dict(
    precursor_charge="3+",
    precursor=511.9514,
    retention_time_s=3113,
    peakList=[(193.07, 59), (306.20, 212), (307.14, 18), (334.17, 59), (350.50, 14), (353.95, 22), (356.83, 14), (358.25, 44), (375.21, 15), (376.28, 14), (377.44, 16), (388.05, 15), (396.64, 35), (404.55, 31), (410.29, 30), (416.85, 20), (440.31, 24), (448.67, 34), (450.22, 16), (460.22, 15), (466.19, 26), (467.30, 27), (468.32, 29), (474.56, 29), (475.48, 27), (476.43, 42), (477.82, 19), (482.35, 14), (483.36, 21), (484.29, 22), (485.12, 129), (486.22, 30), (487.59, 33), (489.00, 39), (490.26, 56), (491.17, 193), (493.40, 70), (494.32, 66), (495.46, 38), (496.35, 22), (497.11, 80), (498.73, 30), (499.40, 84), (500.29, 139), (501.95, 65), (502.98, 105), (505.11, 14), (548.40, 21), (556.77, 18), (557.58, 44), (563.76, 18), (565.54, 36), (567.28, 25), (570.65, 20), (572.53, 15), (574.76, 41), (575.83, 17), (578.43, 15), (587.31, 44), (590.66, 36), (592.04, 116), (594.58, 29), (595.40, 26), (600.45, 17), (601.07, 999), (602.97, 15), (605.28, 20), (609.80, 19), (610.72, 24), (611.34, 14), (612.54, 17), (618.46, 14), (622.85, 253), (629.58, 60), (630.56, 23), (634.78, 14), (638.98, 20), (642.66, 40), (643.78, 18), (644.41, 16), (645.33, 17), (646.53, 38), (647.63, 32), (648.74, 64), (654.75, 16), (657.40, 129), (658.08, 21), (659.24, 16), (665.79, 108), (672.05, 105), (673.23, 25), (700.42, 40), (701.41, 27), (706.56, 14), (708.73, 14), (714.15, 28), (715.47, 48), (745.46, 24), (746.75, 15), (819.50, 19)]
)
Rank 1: (+57.02)-YLSERIPTLQTR (85%); none of these (15%)
Modified residues: carbamidomethylation on the N-terminus | Molecular formula: C67H112N20O21 | Calculated monoisotopic mass: 1532.8311 Da | Error: +0.8 ppm | Bond coverage: 3 of 11 | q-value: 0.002 | From protein: Troponin I, slow skeletal muscle (Tnni1, Q9WUZ5) | Location: 44-55 | Species: Mus musculus | Neutral mass: 1532.832 Da | Residues the ladder does not order: S3-I6, P7-R12
Assignments: {"306.20": "a2", "334.17": "b2", "499.40": "y4-18", "500.29": "y4-17 or b8-18(2+)", "592.04": "y10-18(2+)", "601.07": "y10(2+)", "657.40": "y11(2+)", "715.47": "y6"}

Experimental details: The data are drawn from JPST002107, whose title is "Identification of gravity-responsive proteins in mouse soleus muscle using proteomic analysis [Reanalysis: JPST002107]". Species of origin: Mus musculus. Soleus muscle proteins, apparently split into soluble and insoluble fractions, tryptic digestion, LC-MS/MS data-dependent acquisition on LTQ Orbitrap Elite; Mascot search against UniProt, 1% FDR; label-free quantification in Progenesis. The sample was digested using trypsin. Run on LTQ Orbitrap Elite, fragmented with CID. Low-resolution MS/MS; allow 0.5 m/z on fragment masses.